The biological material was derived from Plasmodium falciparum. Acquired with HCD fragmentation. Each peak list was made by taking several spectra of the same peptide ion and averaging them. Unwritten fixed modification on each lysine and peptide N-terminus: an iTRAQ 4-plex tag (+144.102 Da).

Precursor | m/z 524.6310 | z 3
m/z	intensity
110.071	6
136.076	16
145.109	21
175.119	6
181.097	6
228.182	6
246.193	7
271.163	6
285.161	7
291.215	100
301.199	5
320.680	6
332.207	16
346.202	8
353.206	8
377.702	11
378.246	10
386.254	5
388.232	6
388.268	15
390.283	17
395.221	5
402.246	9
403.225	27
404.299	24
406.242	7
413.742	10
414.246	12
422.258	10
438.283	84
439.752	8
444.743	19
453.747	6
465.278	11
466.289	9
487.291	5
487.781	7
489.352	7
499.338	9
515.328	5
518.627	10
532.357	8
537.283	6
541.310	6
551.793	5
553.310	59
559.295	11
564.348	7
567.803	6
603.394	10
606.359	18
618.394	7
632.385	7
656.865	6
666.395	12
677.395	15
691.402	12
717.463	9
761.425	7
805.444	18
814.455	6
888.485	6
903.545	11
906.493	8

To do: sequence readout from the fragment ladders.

Charge 3+ and m/z 524.6310 put the neutral mass of the precursor at 1570.871 Da.

Stepping through the y ions from the C-terminus, beginning from water plus a proton (19.018):
y1 291.215: +272.197 = K(+144.10)
y2 438.283: +147.068 = F
y3 553.310: +115.027 = D
y4 666.395: +113.085 = L/I
Delta (MH+ - last y): 905.48 = unidentified residues

The b series goes from the N-terminus, and its starting value is a proton (1.007):
b? 691.402: +690.395 = unidentified residues
b? 805.444: +114.042 = N
b? 906.493: +101.049 = T

From these steps alone: [690.395]NTLDFK. Any L could be I.

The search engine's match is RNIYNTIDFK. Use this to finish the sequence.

- [+144.1021]-RNIY: calculated 690.393, observed 690.395
The whole peptide comes to 1570.871 Da, against 1570.871 measured.

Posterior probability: 0.99
Fragment assignments:
* 291.215 = y1
* 438.283 = y2
* 553.310 = y3
* 403.225 = b5++
* 145.109 = tag ion
* 444.743 = b6-H2O++
* 805.444 = b5
* 136.076 = immonium Y
* 691.402 = b4
* 666.395 = y4
* 559.295 = b8-NH3++
* 518.627 = precursor-H2O+++
* 346.202 = b4++
* 906.493 = b6
* 567.803 = b8++
* 888.485 = b6-H2O
* 453.747 = b6++